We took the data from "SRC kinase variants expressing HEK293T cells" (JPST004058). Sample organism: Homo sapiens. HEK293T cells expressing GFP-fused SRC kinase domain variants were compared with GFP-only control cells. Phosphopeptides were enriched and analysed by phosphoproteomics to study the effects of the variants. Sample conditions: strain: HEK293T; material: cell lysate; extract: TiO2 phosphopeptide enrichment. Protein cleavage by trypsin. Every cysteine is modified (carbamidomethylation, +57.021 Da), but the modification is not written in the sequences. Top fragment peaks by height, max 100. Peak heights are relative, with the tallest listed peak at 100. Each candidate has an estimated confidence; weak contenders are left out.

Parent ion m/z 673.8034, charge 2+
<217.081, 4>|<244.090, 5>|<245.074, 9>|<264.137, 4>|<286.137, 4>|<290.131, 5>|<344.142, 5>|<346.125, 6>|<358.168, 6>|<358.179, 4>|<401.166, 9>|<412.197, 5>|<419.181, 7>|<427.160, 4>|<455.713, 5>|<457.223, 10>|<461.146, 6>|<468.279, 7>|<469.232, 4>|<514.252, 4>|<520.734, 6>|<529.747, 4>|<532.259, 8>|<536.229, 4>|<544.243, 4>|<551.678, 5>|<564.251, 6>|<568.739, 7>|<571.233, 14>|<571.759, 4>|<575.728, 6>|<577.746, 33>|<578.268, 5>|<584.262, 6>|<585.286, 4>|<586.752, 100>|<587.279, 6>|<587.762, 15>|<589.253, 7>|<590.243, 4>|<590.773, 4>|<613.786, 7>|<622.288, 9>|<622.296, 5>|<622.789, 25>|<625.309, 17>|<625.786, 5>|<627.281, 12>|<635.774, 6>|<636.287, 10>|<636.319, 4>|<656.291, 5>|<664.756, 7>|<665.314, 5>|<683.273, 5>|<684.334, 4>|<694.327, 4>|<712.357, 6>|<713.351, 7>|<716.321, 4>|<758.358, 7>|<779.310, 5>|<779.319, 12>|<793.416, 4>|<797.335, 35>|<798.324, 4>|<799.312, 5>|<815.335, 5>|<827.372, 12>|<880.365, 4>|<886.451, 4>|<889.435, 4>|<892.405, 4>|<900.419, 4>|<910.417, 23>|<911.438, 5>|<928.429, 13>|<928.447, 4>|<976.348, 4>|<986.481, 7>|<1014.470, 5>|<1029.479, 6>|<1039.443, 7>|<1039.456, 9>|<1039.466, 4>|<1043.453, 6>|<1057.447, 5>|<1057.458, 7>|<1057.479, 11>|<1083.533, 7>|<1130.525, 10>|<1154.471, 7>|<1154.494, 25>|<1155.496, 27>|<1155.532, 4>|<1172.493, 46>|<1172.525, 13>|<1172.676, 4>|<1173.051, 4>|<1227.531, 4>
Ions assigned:
290.131 → y3 +DVG
419.181 → y4 +E
532.259 → y5 +I
758.358 → y7 +PE
886.451 → y8 +K
1130.525 → y10 +ED
217.081 → b2 +ES
346.125 → b3 +E
461.146 → b4 +D
589.253 → b5 +K
815.335 → b7 +PE
928.429 → b8 +I
1057.479 → b9 +E
1172.493 → b10 +D
586.752 → b10++
636.287 → b11++ +V
401.166 → y4-H2O
514.252 → y5-H2O
571.233 → b5-H2O
797.335 → b7-H2O
798.324 → b7-NH3
910.417 → b8-H2O
455.713 → b8-H2O++
1039.456 → b9-H2O
520.734 → b9-NH3++
1154.494 → b10-H2O
577.746 → b10-H2O++
627.281 → b11-H2O++
1029.479 → a9
468.279 → internal-KPEI
469.232 → internal-PEIE
1155.496 → b10-H2O isotope
Top hit: ESEDKPEIEDVG (0.99)
PTMs: none | Mass error: +2.8 ppm | Intensity explained: 53% | Bonds covered: 9 of 11 | Protein match: Heat shock protein HSP 90-alpha (HSP90AA1, P07900) | Position in protein: 251-262 | Protein's organism: Homo sapiens